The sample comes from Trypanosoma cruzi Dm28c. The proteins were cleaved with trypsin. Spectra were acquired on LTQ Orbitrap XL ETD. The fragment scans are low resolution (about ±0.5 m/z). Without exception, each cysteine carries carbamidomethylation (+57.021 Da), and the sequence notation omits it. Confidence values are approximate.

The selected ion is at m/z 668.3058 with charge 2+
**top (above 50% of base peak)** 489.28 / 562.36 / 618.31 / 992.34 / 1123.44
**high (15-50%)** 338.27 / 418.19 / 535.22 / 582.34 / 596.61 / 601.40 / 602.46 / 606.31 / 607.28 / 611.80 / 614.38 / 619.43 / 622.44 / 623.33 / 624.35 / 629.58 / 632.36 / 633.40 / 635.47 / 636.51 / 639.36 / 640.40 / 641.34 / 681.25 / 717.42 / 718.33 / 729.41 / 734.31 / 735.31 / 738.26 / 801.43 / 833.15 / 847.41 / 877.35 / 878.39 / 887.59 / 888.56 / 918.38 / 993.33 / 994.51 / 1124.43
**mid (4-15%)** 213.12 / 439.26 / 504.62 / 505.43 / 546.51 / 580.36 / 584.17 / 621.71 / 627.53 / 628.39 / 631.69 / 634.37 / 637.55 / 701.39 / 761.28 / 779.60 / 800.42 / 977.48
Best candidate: LVMDCVEAGADR
Confidence: 0.99
Modifications: only the fixed ones | Elemental formula: C53H90N16O20S2 | Matched intensity: 45% | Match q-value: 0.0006 | Source protein: Mitochondrial DNA polymerase I protein C (TCDM_05423, V5BEB4) | Protein positions: 1344-1355 | Organism: Trypanosoma cruzi | Order taken from the database: G9-R12
Annotation: 418.19 y4+ | 489.28 y5+ | 618.31 y6+ | 717.42 y7+ | 877.35 y8+ | 439.26 y8++ | 992.34 y9+ | 1123.44 y10+ | 562.36 y10++ | 611.80 y11++ | 213.12 b2+ | 847.41 b7+ | 918.38 b8+ | 619.43 y6+ M+1 | 878.39 y8+ M+1 | 993.33 y9+ M+1 | 1124.43 y10+ M+1